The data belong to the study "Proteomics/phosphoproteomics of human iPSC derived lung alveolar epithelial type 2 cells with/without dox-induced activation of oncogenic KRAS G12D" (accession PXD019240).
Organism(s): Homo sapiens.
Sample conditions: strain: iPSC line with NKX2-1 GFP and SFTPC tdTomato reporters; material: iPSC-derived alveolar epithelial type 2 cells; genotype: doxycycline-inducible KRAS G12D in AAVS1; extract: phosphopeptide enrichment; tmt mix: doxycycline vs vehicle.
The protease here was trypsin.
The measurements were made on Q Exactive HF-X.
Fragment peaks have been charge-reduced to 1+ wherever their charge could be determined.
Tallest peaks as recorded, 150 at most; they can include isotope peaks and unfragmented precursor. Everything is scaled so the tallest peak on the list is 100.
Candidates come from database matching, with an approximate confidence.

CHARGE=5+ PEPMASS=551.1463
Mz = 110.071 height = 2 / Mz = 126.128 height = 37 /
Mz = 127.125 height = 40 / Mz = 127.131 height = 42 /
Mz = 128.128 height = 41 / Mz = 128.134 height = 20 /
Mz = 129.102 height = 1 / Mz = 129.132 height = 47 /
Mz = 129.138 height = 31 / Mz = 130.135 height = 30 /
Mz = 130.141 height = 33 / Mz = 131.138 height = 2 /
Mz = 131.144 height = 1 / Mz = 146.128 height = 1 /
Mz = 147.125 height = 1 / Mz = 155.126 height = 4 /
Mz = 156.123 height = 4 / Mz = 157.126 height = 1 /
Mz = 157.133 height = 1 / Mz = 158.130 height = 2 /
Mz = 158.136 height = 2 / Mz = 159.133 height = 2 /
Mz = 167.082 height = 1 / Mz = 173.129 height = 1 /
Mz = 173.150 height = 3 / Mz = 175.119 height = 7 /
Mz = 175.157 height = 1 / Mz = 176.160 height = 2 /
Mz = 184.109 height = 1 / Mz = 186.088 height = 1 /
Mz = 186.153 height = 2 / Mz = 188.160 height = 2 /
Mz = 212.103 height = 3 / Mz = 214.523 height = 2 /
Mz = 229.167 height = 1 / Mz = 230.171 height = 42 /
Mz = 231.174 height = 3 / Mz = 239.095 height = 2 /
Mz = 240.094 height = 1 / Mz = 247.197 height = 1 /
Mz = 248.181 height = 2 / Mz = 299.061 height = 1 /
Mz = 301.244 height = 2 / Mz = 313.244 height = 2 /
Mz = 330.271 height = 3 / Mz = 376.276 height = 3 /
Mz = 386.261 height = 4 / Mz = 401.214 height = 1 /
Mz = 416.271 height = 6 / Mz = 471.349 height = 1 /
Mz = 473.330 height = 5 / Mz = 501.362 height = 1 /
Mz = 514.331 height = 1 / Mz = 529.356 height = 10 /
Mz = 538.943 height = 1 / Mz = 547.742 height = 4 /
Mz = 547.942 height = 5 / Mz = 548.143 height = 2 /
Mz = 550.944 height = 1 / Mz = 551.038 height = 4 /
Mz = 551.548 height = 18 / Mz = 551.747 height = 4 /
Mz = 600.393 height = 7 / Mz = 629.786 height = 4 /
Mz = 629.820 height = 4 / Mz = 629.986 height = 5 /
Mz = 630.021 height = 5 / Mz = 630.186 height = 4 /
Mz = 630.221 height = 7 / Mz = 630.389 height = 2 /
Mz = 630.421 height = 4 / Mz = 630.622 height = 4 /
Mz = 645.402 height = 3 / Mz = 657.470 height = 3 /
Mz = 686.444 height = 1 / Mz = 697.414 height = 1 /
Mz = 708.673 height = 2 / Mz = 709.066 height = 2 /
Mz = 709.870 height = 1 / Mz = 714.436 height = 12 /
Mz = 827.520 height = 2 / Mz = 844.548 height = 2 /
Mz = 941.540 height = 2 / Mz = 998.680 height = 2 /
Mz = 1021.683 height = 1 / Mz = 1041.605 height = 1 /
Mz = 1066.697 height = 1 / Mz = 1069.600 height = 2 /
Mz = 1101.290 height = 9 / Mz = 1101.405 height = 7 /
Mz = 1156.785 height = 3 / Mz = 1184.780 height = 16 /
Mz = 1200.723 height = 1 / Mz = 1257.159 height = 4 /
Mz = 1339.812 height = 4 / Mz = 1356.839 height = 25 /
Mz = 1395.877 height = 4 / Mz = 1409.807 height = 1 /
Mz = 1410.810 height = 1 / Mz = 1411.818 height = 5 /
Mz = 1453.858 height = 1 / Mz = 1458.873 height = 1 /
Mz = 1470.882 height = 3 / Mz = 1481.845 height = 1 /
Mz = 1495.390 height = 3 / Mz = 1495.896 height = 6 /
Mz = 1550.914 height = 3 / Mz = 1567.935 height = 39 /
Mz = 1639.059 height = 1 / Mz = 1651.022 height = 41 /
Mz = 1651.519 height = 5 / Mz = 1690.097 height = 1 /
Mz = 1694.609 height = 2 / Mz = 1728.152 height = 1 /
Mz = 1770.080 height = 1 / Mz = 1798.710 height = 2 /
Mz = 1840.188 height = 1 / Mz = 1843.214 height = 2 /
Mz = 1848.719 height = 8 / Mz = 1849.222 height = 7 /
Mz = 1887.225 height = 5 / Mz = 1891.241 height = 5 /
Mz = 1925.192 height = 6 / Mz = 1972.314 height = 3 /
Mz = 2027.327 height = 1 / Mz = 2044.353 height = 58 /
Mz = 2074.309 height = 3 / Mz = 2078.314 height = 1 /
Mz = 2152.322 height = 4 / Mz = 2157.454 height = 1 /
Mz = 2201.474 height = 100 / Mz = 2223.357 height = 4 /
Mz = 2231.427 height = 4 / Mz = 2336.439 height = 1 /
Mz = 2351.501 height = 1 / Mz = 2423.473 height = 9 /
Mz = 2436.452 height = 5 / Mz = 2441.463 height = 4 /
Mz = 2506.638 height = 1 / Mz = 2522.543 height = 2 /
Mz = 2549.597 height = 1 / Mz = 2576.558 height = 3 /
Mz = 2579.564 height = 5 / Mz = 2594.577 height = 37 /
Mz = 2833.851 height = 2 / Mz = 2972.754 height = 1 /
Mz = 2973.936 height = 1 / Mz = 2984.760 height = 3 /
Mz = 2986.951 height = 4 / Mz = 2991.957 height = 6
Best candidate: [TMT6plex]-VSLANLK[TMT6plex]PNPGSK[TMT6plex]K[TMT6plex]PER [near certain]
Modified residues: a TMT 6/10/11-plex tag on the N-terminus, a TMT 6/10/11-plex tag on K7, a TMT 6/10/11-plex tag on K13 and a TMT 6/10/11-plex tag on K14
Molecular formula: C112[13C]16H219N29[15N]4O32
Calculated mass: 2750.6942 Da
Intensity explained: 52%
Bonds covered: 11 of 16
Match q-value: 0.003
Organism: Homo sapiens
Residues whose order the peaks leave open: P10-K14, P15-E16
Assigned peaks: 175.119 is y1 | 401.214 is y3 | 1356.839 is y8 | 1470.882 is y9 | 1567.935 is y10 | 1925.192 is y11 | 2152.322 is y13 | 2223.357 is y14 | 2336.439 is y15 | 2423.473 is y16 | 416.271 is b2 | 529.356 is b3 | 600.393 is b4 | 714.436 is b5 | 827.520 is b6 | 1184.780 is b7 | 1395.877 is b9 | 2351.501 is b14 | 1339.812 is y8-NH3 | 1453.858 is y9-NH3 | 1550.914 is y10-NH3 | 697.414 is b5-NH3 | 301.244 is a1 | 501.362 is a3 | 686.444 is a5 | 1156.785 is a7 | 547.742 is precursor-NH3 5+ | 230.171 is cleaved tag | 126.128 is reporter ion | 127.125 is reporter ion | 127.131 is reporter ion | 128.128 is reporter ion | 128.134 is reporter ion | 129.132 is reporter ion | 129.138 is reporter ion | 130.135 is reporter ion | 130.141 is reporter ion | 131.138 is reporter ion | 131.144 is reporter ion | 231.174 is cleaved tag 13C | 547.942 is precursor-NH3 5+ 13C | 548.143 is precursor-NH3 5+ 13C2